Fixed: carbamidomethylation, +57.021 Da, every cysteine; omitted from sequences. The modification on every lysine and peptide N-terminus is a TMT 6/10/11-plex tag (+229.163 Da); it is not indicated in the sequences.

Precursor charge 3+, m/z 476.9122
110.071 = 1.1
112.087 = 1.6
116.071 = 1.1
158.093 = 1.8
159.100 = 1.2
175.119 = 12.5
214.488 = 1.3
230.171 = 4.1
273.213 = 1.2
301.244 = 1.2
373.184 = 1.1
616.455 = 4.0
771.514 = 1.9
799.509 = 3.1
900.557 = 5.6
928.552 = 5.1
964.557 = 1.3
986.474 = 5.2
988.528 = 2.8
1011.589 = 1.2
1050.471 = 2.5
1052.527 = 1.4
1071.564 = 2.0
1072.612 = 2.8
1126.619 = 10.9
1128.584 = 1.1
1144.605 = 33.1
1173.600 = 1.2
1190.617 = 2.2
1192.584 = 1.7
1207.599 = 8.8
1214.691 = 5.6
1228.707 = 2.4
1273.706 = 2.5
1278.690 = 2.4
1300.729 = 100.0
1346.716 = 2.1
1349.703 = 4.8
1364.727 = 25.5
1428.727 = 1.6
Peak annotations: 175.119 y1, 928.552 b4-64, 230.171 cleaved tag, 799.509 b3-64, 988.528 y6-64, 1190.617 b6-64, 158.093 y1-17, 1428.727 precursor, 112.087 imm R-17, 1052.527 y6, 373.184 y3-64
Peptide call: M[Oxidation]KEEM[Oxidation]DR, probable
Modifications: oxidation on M1 and oxidation on M5; Elemental formula: C52[13C]8H103N13[15N]2O20S2; Calculated mass: 1427.7154 Da; Error: -0.5 ppm; Intensity explained: 14%; Protein: Tumor susceptibility gene 101 protein (TSG101, Q99816); Taxon: Homo sapiens; Order not shown by the fragments: K2-D6

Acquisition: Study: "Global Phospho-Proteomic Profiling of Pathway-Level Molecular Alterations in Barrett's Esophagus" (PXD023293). The sample is from Homo sapiens. Conditions of this sample: material: esophageal biopsy; multiplexed: Barrett's esophagus, paired adjacent normal and non-Barrett's control biopsies. Enzyme used for proteolysis: trypsin. Acquisition instrument: Q Exactive HF-X. Where isotope peaks gave a fragment's charge, it was converted to its singly charged m/z.